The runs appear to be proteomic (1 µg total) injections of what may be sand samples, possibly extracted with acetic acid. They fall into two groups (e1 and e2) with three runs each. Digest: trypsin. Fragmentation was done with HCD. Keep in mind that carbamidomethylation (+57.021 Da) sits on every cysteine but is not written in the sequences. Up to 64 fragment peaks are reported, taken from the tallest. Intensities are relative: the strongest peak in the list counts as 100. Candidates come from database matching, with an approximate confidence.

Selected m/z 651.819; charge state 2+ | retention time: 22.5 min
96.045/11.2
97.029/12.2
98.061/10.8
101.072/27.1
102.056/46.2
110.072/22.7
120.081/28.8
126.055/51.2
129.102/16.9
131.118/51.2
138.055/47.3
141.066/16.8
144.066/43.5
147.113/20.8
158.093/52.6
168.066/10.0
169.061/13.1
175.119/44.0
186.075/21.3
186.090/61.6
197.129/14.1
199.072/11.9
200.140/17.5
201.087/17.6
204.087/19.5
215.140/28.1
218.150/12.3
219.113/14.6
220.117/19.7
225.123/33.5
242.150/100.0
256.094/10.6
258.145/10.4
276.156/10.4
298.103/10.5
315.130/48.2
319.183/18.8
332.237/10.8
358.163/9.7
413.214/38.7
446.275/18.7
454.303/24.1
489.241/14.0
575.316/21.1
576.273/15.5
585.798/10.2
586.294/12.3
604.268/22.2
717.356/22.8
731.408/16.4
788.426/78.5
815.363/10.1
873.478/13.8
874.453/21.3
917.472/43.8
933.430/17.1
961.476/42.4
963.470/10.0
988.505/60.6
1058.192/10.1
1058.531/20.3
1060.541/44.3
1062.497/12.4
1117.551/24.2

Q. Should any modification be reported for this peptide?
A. Modifications to report: none.

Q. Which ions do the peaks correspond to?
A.
y1: 175.119
y4: 446.275
y5: 575.316
y7: 731.408
y8: 788.426
y9: 917.472
y10: 988.505
y11: 1117.551
b2: 186.090
b3: 315.130
y12-H2O++: 585.798
b2-NH3: 169.061
b3-NH3: 298.103
a2: 158.093
imm(E): 102.056

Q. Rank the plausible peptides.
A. NAEAEGGVESIAR 0.99